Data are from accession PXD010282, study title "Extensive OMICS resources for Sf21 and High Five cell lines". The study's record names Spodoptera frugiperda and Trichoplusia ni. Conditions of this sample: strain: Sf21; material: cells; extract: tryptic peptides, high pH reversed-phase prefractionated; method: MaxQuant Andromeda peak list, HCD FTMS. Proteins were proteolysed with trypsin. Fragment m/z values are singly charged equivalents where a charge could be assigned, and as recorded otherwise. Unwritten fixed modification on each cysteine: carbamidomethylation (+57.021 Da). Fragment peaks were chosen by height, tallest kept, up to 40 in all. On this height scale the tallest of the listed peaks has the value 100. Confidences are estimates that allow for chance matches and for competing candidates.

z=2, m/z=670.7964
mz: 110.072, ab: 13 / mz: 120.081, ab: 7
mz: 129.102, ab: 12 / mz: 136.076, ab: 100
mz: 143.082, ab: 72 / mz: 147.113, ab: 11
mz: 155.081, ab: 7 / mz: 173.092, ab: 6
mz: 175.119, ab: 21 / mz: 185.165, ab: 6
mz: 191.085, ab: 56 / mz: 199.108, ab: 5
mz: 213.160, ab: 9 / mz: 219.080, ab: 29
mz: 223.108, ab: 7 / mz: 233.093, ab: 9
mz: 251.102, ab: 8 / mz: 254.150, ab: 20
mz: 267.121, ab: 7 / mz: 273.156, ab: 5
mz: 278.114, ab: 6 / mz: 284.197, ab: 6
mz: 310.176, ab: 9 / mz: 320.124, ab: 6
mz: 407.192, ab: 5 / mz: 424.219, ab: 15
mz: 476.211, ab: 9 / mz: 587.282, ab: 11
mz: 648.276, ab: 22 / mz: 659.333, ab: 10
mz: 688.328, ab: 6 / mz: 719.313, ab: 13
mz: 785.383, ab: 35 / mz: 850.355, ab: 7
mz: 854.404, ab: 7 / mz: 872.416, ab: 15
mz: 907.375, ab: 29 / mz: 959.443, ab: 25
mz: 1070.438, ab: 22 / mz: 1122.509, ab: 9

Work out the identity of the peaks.
147.113 [y1 +K], 310.176 [y2 +Y], 424.219 [y3 +N], 587.282 [y4 +Y], 688.328 [y5 +T], 785.383 [y6 +P], 872.416 [y7 +S], 959.443 [y8 +S], 1122.509 [y9 +Y], 219.080 [b2 +SM], 129.102 [y1-H2O], 407.192 [y3-NH3], 854.404 [y7-H2O], 191.085 [a2], 199.108 [int PT], 223.108 [int YS-CO], 233.093 [int YS-H2O], 251.102 [int YS], 278.114 [int YN], 476.211 [int PTYN], 136.076 [Imm-Y]

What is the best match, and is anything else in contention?
SMYSSPTYNYK (prob. 99%)

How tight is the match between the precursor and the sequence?
Against the calculated m/z of 670.7950, the error is +2.1 ppm.

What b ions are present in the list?
b2.